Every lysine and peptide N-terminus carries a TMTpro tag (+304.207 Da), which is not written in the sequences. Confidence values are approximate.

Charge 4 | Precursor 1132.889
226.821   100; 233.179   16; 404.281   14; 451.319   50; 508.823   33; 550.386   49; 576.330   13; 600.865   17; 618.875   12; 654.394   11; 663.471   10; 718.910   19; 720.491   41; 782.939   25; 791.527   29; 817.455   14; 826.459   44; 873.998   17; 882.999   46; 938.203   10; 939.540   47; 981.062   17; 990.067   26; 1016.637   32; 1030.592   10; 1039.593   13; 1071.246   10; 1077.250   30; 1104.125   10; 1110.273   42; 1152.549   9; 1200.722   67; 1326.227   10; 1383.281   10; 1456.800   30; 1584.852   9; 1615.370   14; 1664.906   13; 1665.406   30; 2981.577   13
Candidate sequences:
#1 VGDKVEAEQSLITVEGDKASMEVPSPQAGIVK	near certain
Theoretical neutral mass: 4527.5252 Da | Share of listed intensity explained: 80% | Order not fixed by the main ion series: G2-D3, K4-E6, G16-E22, P24-S25, P26-Q27
Fragment assignments:
- b1, 404.28
- y1, 451.32
- y7(2+), 508.82
- y2, 550.39
- b3, 576.33
- y9(2+), 600.87
- b6(2+), 618.88
- b7(2+), 654.39
- y3, 663.47
- b8(2+), 718.91
- y4, 720.49
- b9(2+), 782.94
- y5, 791.53
- b10-H2O(2+), 817.46
- b10(2+), 826.46
- b11-H2O(2+), 874.00
- b11(2+), 883.00
- b12(2+), 939.54
- b13-H2O(2+), 981.06
- b13(2+), 990.07
- y7, 1016.64
- b14-H2O(2+), 1030.59
- b14(2+), 1039.59
- b22(3+), 1077.25
- b15(2+), 1104.13
- b23(3+), 1110.27
- y9, 1200.72
- y20(2+), 1326.23
- b22(2+), 1615.37
- b23(2+), 1664.91
- b23(2+) iso1, 1665.41

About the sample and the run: Protease: trypsin. The mass spectrometer was Orbitrap Fusion Lumos.